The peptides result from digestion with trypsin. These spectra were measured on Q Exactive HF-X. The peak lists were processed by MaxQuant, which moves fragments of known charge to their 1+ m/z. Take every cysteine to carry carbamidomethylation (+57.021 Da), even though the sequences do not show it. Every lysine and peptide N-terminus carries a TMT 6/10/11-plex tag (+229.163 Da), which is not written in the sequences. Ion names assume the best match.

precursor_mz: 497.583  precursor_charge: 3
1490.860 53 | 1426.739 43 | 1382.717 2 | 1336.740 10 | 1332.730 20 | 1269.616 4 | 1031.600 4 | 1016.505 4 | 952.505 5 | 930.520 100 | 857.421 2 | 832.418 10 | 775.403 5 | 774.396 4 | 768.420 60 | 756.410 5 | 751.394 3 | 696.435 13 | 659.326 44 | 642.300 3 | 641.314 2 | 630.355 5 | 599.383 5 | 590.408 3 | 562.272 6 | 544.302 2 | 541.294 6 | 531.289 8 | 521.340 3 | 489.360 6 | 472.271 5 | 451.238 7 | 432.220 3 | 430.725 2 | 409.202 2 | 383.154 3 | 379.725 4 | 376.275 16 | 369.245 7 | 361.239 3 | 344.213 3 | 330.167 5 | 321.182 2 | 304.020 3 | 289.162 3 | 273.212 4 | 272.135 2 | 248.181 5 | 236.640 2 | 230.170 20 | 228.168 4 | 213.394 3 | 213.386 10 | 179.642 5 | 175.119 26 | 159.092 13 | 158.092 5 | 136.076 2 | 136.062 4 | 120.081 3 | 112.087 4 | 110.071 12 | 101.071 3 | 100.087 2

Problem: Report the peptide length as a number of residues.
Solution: Length: 10 residues.

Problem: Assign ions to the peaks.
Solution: b5-CH4SO (768.420), y5 (659.326), y1 (175.119), tag ion (230.170), imm(W) (159.092), b5 (832.418), y4 (562.272), b7-CH4SO (952.505), y5++ (330.167), b3 (630.355), y1-NH3 (158.092), imm(R-NH3) (112.087), b7 (1016.505), y5-NH3 (642.300), y2 (289.162), y5-H2O (641.314), y2-NH3 (272.135)

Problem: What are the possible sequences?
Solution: RPM[Oxidation]SDPSWNR (almost certain)

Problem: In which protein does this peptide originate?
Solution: GTPase-activating protein and VPS9 domain-containing protein 1 (GAPVD1, Q14C86), residues 911 to 920.

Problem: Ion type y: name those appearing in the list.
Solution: y1, y2, y4 and y5.